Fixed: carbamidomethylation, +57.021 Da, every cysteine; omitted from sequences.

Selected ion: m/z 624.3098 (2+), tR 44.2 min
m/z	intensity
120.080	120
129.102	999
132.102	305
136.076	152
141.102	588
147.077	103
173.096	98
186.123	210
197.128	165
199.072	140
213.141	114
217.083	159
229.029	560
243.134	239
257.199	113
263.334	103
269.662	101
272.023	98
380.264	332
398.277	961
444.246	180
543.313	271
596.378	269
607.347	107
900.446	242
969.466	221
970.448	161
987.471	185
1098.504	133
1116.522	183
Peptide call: KSLDVNQDSEL
Confidence in the match: confident
Chemical formula: C51H86N14O22
Precursor mass error: +0.8 ppm
Share of listed intensity explained: 28%
Cleavages seen: 5 of 10
Source protein: Protein S100-A13 (S100A13, Q99584)
Taxon: Homo sapiens
Identified fragments: {"y1": 132.102, "y2-H2O": 243.134, "b4": 444.246, "b5": 543.313, "b8": 900.446, "b9-H2O": 969.466, "b9-NH3": 970.448, "b9": 987.471, "b10-H2O": 1098.504, "b10": 1116.522}

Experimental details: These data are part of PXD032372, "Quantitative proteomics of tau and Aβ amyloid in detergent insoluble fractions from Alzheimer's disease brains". Sampled organism(s): Homo sapiens. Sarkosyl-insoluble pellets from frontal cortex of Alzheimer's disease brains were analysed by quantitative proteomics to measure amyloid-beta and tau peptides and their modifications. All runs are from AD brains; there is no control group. Experimental condition: material: frontal cortex; clinical group: Alzheimer's disease. Peptides were produced with Lys-N as the protease. Spectra were acquired by HCD fragmentation; the instrument was Orbitrap Eclipse.